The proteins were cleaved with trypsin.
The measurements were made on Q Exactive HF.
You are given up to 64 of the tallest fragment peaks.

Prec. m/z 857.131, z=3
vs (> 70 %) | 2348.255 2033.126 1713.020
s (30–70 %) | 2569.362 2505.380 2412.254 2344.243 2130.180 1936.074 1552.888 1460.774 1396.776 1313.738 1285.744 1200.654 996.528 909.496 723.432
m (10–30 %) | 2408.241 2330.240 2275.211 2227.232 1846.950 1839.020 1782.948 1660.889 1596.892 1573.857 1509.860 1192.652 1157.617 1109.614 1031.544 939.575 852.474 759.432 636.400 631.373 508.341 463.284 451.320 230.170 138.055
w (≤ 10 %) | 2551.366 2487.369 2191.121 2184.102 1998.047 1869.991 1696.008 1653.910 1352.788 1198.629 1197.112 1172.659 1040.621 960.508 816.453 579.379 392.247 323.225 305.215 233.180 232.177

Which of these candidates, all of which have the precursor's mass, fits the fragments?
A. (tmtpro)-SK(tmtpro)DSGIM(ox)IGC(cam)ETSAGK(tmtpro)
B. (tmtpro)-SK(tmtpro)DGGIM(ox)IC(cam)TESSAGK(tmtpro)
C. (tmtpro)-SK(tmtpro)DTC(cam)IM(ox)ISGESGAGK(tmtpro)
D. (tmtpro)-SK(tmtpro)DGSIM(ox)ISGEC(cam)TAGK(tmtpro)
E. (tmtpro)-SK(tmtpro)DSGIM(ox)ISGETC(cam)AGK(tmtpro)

Selected: C, (tmtpro)-SK(tmtpro)DTC(cam)IM(ox)ISGESGAGK(tmtpro).

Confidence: firm, 99%
Peak labels: cleaved tag 305.215; b1 392.247; y1 451.320; y2 508.341; y3 579.379; y4 636.400; y5 723.432; y6 852.474; y7 909.496; b3 939.575; y8 996.528; b4 1040.621; y9 1109.614; a5 1172.659; y10-CH4SO 1192.652; b5 1200.654; a6 1285.744; b6 1313.738; b7-CH4SO 1396.776; b7 1460.774; b8-CH4SO 1509.860; b8 1573.857; b9-CH4SO 1596.892; b10-CH4SO 1653.910; b9 1660.889; b11-CH4SO 1782.948; b11 1846.950; b12-CH4SO 1869.991; b14-CH4SO 1998.047; precursor 2569.362